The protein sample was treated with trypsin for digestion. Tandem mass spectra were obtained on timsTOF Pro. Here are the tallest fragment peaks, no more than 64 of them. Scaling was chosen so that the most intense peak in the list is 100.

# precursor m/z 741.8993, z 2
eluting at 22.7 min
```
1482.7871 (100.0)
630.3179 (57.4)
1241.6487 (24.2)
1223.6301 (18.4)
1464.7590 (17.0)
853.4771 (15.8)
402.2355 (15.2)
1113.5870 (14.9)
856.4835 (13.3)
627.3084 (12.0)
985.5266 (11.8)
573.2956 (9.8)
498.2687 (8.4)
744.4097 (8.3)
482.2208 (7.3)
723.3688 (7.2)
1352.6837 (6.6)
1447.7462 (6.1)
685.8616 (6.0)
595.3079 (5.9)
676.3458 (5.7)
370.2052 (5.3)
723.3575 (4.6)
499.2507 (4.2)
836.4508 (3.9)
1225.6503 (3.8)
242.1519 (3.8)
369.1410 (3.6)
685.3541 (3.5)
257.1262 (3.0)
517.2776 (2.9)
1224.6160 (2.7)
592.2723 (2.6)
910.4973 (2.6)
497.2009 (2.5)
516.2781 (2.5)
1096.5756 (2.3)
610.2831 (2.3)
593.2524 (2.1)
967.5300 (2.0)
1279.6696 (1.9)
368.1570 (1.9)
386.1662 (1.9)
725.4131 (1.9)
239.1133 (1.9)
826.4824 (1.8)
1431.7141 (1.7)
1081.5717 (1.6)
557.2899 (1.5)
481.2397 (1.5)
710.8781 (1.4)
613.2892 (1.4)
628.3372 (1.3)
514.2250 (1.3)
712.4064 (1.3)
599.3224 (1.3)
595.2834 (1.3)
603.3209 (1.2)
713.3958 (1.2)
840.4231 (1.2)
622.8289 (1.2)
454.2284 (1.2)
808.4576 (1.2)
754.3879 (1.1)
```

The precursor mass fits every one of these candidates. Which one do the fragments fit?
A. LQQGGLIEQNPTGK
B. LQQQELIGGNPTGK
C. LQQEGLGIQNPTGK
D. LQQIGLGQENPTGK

B
Matching b and y ions: 11 for A, 19 for B, 12 for C and 11 for D.

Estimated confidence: almost certain, 99%
Matched peaks: 1482.7871 = precursor+, 630.3179 = y7+, 1241.6487 = y12+, 1223.6301 = y12-H2O+, 853.4771 = b7+, 402.2355 = y4+, 1113.5870 = y11+, 856.4835 = y9+, 627.3084 = b5+, 985.5266 = y10+, 573.2956 = y6+, 498.2687 = b4+, 723.3688 = b6-NH3+, 1352.6837 = y13-NH3+, 676.3458 = y13-H2O++, 370.2052 = b3+, 499.2507 = y5-NH3+, 836.4508 = b7-NH3+, 242.1519 = b2+, 685.3541 = y13++, 257.1262 = internal QQ, 1224.6160 = y12-NH3+, 910.4973 = b8+, 516.2781 = y5+, 1096.5756 = y11-NH3+, 610.2831 = b5-NH3+, 967.5300 = b9+, 1279.6696 = b12+, 368.1570 = internal QQE-H2O, 386.1662 = internal QQE, 1081.5717 = b10+, 557.2899 = y11++, 481.2397 = b4-NH3+, 613.2892 = y7-NH3+, 514.2250 = internal QQQE